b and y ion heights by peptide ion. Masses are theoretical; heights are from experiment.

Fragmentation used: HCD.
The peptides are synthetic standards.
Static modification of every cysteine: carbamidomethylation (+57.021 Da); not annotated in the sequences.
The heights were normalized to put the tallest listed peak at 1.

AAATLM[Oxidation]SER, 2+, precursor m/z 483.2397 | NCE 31
143.081 | 1.000 [b2]
175.119 | 0.270 [y1]
214.119 | 0.290 [b3]
269.618 | 0.050 [y4++]
304.162 | 0.050 [y2]
315.166 | 0.100 [b4]
326.160 | 0.310 [y5++]
376.684 | 0.170 [y6++]
391.194 | 0.430 [y3]
412.203 | 0.090 [y7++]
428.250 | 0.020 [b5]
538.229 | 0.940 [y4]
651.313 | 0.720 [y5]
752.361 | 0.770 [y6]
823.398 | 0.670 [y7]
894.435 | 0.060 [y8]

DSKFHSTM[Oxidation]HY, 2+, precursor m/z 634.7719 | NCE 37
182.081 | 0.110 [y1]
203.066 | 0.060 [b2]
319.140 | 1.000 [y2]
331.161 | 0.150 [b3]
396.161 | 0.070 [y6++]
466.175 | 0.130 [y3]
469.695 | 0.030 [y7++]
478.230 | 0.390 [b4]
533.742 | 0.060 [y8++]
544.235 | 0.070 [b9++]
567.223 | 0.130 [y4]
577.258 | 0.070 [y9++]
615.289 | 0.190 [b5]
654.255 | 0.310 [y5]
702.321 | 0.050 [b6]
791.314 | 0.300 [y6]
803.368 | 0.060 [b7]
938.383 | 0.150 [y7]
950.404 | 0.070 [b8]

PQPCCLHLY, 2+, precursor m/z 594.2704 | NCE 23
182.081 | 0.030 [y1]
226.119 | 0.730 [b2]
295.165 | 0.040 [y2]
432.224 | 0.040 [y3]
433.188 | 0.030 [y6++]
447.191 | 0.160 [b7++]
481.715 | 0.110 [y7++]
503.733 | 0.200 [b8++]
545.744 | 0.020 [y8++]
705.339 | 0.020 [y5]
756.317 | 0.020 [b6]
865.370 | 0.010 [y6]
893.376 | 0.040 [b7]
962.422 | 1.000 [y7]

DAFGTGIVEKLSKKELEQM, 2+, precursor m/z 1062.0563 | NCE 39
150.058 | 0.456 [y1]
187.071 | 0.930 [b2]
278.117 | 0.579 [y2]
334.140 | 0.930 [b3]
391.161 | 0.860 [b4]
492.209 | 0.281 [b5]
549.230 | 1.000 [b6]
662.314 | 0.421 [b7]
731.403 | 0.105 [y12++]
761.383 | 0.140 [b8]
777.381 | 0.649 [y6]
802.438 | 0.088 [b15++]
816.455 | 0.070 [y14++]
858.980 | 0.088 [b16++]
895.490 | 0.088 [y16++]
905.476 | 0.368 [y7]
923.501 | 0.105 [b17++]
992.508 | 0.509 [y8]
1105.592 | 0.351 [y9]
1131.604 | 0.263 [b11]
1218.636 | 0.123 [b12]
1233.687 | 0.246 [y10]
1362.730 | 0.123 [y11]
1461.798 | 0.140 [y12]

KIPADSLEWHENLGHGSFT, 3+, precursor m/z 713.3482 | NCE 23
120.066 | 0.020 [y1]
242.186 | 0.190 [b2]
267.134 | 0.020 [y2]
548.246 | 0.010 [y5]
549.752 | 0.020 [y10++]
589.304 | 0.010 [b10++]
605.268 | 0.020 [y6]
642.791 | 0.040 [y11++]
807.371 | 0.040 [y14++]
832.395 | 0.020 [y8]
854.462 | 0.020 [b8]
864.429 | 0.020 [b15++]
900.403 | 0.030 [y16++]
936.455 | 0.030 [b17++]
948.929 | 1.000 [y17++]
961.437 | 0.020 [y9]
1005.471 | 0.060 [y18++]
1098.496 | 0.020 [y10]

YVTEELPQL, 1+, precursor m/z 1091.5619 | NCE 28
260.160 | 0.070 [y2]
263.139 | 0.040 [b2]
357.213 | 1.000 [y3]
364.187 | 0.050 [b3]
470.297 | 0.140 [y4]
493.229 | 0.070 [b4]
622.272 | 0.290 [b5]
735.356 | 0.180 [b6]

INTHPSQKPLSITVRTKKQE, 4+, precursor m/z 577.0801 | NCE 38
148.060 | 0.610 [y1]
228.134 | 0.460 [b2]
276.119 | 0.360 [y2]
329.182 | 0.120 [b3]
404.214 | 0.360 [y3]
466.241 | 0.340 [b4]
467.280 | 0.200 [y12+++]
495.291 | 0.150 [y8++]
502.270 | 0.050 [b9++]
532.309 | 0.070 [y4]
551.833 | 0.100 [y9++]
614.027 | 0.370 [y16+++]
633.357 | 0.050 [y5]
650.326 | 0.280 [b6]
651.891 | 0.380 [y11++]
700.417 | 1.000 [y12++]
764.464 | 0.150 [y13++]
778.384 | 0.140 [b7]
789.458 | 0.160 [y6]
872.010 | 0.130 [y15++]
888.526 | 0.190 [y7]
906.479 | 0.080 [b8]
920.536 | 0.410 [y16++]
989.574 | 0.510 [y8]
1102.658 | 0.170 [y9]
1189.690 | 0.560 [y10]
1302.774 | 0.130 [y11]
1399.827 | 0.560 [y12]

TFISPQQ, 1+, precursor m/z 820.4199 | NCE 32
147.076 | 0.050 [y1]
249.123 | 0.190 [b2]
275.135 | 0.080 [y2]
362.207 | 0.090 [b3]
372.188 | 1.000 [y3]
449.239 | 0.060 [b4]
459.220 | 0.200 [y4]

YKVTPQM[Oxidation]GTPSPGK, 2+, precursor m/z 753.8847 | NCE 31
147.113 | 0.090 [y1]
204.134 | 0.060 [y2]
292.166 | 0.597 [b2]
301.187 | 0.672 [y3]
388.219 | 0.045 [y4]
391.234 | 0.463 [b3]
485.272 | 0.358 [y5]
492.282 | 0.358 [b4]
508.247 | 0.164 [y10++]
558.771 | 0.060 [y11++]
586.320 | 0.030 [y6]
643.341 | 0.104 [y7]
672.353 | 0.149 [y13++]
790.376 | 0.090 [y8]
918.435 | 0.030 [y9]
1015.488 | 1.000 [y10]
1022.498 | 0.119 [b9]
1116.535 | 0.507 [y11]
1206.582 | 0.164 [b11]
1215.604 | 0.373 [y12]

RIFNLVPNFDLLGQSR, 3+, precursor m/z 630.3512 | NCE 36
175.119 | 0.090 [y1]
262.151 | 0.050 [y2]
270.192 | 0.040 [b2]
322.698 | 0.010 [b5++]
390.210 | 0.040 [y3]
417.261 | 0.050 [b3]
447.231 | 0.600 [y4]
531.304 | 0.700 [b4]
560.315 | 0.450 [y5]
573.799 | 0.040 [y10++]
644.388 | 1.000 [b5]
673.399 | 0.500 [y6]
743.456 | 0.780 [b6]
788.426 | 0.300 [y7]
935.495 | 0.310 [y8]
954.552 | 0.100 [b8]
1049.537 | 0.240 [y9]
1146.590 | 0.780 [y10]
1216.647 | 0.180 [b10]

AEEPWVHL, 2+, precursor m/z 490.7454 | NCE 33
201.087 | 1.000 [b2]
269.161 | 0.940 [y2]
277.658 | 0.030 [y4++]
326.184 | 0.340 [y5++]
330.130 | 0.080 [b3]
368.229 | 0.300 [y3]
554.309 | 0.230 [y4]
651.361 | 0.680 [y5]
780.404 | 0.100 [y6]
909.446 | 0.020 [y7]

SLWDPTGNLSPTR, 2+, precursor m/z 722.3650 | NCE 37
175.119 | 0.040 [y1]
201.123 | 0.090 [b2]
373.219 | 0.100 [y3]
387.203 | 0.020 [b3]
460.251 | 0.110 [y4]
471.754 | 0.110 [y9++]
502.230 | 0.020 [b4]
573.336 | 0.050 [y5]
687.378 | 0.040 [y6]
744.400 | 0.160 [y7]
845.448 | 0.150 [y8]
942.500 | 1.000 [y9]
1057.527 | 0.180 [y10]
1243.607 | 0.050 [y11]

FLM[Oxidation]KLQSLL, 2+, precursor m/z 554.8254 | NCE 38
132.102 | 1.000 [y1]
245.186 | 0.480 [y2]
261.160 | 0.970 [b2]
325.191 | 0.020 [b5++]
332.218 | 0.030 [y3]
389.220 | 0.840 [b6++]
408.195 | 0.940 [b3]
432.736 | 0.060 [b7++]
460.277 | 0.060 [y4]
481.291 | 0.030 [y8++]
536.290 | 0.260 [b4]
573.361 | 0.050 [y5]
649.374 | 0.450 [b5]
777.433 | 0.170 [b6]
848.491 | 0.250 [y7]
864.465 | 0.320 [b7]
961.575 | 0.030 [y8]